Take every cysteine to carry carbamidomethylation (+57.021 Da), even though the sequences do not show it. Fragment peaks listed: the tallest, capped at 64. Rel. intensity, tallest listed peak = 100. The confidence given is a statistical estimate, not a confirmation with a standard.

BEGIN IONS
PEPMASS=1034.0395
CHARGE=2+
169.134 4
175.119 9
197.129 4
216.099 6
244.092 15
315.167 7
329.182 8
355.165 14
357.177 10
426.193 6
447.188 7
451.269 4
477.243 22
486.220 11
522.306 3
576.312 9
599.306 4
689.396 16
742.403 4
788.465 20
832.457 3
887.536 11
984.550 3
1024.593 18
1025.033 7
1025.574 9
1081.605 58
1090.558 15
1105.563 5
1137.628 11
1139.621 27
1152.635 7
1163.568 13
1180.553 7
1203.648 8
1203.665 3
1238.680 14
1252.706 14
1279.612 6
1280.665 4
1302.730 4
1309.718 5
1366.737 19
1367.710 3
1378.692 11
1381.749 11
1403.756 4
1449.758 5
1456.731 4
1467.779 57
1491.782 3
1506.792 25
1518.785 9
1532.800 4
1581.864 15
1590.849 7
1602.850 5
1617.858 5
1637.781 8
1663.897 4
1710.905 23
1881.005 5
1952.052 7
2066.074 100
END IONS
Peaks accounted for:
175.12	y_1
216.10	a_3
244.09	b_3
329.18	a_4
357.18	b_4
477.24	y_5
486.22	b_5
576.31	y_6
599.31	b_6
689.40	y_7
788.47	y_8
887.54	y_9
1024.59	y_10
1025.03	p-H2O++
1139.62	y_11
1180.55	b_11
1252.71	y_12
1279.61	b_12
1378.69	b_13
1381.75	y_13
1491.78	b_14
1581.86	y_15
1590.85	b_15
1710.91	y_16
1881.01	y_18
1952.05	y_19
Sequence: DAGIELSEIDHVVLVGGSTR
Certainty: firm, 99%
Formula: C88H147N25O32
Theoretical neutral mass: 2066.0644 Da
Precursor mass error: +0.0 ppm
Intensity explained: 39%
Protein match: Chaperone protein DnaK (dnaK1, A0ABY3Z805)
Residues: 296-315
Observed mass: 2066.064 Da

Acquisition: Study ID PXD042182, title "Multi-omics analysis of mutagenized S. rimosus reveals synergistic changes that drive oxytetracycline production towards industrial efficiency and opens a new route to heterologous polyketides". In terms of species, the sample is from Streptomyces rimosus subsp. rimosus. Protein digestion was performed with trypsin. Run on Q Exactive HF. These are deconvoluted peaks, so an ion of higher charge, the precursor included, can appear at its 1+ m/z.